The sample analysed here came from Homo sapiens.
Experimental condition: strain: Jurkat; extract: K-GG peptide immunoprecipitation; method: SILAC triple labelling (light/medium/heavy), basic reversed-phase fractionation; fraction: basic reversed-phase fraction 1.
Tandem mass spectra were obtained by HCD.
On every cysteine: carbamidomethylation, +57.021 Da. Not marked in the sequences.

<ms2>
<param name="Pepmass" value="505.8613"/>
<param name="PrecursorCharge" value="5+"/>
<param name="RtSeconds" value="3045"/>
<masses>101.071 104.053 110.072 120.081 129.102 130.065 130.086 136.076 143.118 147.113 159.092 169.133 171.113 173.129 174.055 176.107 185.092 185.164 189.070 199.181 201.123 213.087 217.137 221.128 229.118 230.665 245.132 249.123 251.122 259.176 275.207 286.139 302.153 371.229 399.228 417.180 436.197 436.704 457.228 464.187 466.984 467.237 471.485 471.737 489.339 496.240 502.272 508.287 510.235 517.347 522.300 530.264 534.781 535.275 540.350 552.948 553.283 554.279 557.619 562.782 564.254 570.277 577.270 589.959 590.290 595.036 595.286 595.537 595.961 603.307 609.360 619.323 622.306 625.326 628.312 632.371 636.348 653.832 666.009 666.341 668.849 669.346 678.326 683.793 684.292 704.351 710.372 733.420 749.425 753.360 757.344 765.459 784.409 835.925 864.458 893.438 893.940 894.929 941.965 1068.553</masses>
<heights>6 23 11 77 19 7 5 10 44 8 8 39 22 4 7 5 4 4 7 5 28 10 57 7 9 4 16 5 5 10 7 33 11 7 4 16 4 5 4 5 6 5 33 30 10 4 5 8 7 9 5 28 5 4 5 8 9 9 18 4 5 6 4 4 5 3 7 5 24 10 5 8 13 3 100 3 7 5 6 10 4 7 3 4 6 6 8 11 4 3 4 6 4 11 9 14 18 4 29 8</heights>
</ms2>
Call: IMGLDLPDGGHLTHGYMSDVKRI [very strong, 99%]
Mods: none | Elemental formula: C110H177N31O33S2 | Share of listed intensity explained: 42% | Cleavages seen: 11 of 22 | Protein's organism: Homo sapiens | Residues whose order the peaks leave open: I1-M2, G9-H11, G15-I23
Ions assigned: imm M at 104.053, imm H at 110.072, imm Y at 136.076, a2 at 217.137, b2 at 245.132, internal-GLD at 286.139, b3 at 302.153, internal-MGLD at 417.180, internal-PDGGH at 464.187, a5 at 502.272, b5 at 530.264, y9++ at 534.781, y15+++ at 557.619, internal-PDGGHL at 577.270, y16+++ at 595.961, y10++ at 603.307, y17+++ at 628.312, y11++ at 653.832, y18+++ at 666.009, y18+++ isotope at 666.341, y19+++ at 704.351, y12++ at 710.372, y15++ at 835.925, y16++ at 893.438, y16++ isotope at 893.940, y17++ at 941.965, y9 at 1068.553